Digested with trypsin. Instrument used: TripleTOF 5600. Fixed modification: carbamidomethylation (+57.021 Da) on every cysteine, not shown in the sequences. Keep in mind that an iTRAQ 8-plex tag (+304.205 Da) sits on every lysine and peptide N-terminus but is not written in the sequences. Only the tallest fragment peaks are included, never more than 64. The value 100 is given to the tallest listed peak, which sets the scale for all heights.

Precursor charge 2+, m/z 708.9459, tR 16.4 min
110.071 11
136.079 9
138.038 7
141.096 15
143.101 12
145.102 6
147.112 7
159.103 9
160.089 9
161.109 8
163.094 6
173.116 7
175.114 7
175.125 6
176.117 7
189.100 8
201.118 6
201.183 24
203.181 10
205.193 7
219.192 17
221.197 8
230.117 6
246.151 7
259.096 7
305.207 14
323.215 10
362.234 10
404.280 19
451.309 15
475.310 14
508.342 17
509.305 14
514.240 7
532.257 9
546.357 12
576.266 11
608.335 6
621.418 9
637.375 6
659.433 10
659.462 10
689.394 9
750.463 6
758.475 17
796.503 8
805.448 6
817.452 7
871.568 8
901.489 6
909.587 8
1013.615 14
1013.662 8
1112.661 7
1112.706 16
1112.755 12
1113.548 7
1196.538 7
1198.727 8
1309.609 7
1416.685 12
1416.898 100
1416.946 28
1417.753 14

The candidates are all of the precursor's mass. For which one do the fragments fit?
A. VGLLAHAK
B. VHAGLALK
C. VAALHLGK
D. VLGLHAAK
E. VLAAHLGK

Candidate C.

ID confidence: 99%
What each peak is:
110.071  imm(H)
404.280  b(1)
451.309  y(1)
475.310  b(2)
508.342  y(2)
546.357  b(3)
621.418  y(3)
659.433  b(4)
758.475  y(4)
796.503  b(5)
871.568  y(5)
909.587  b(6)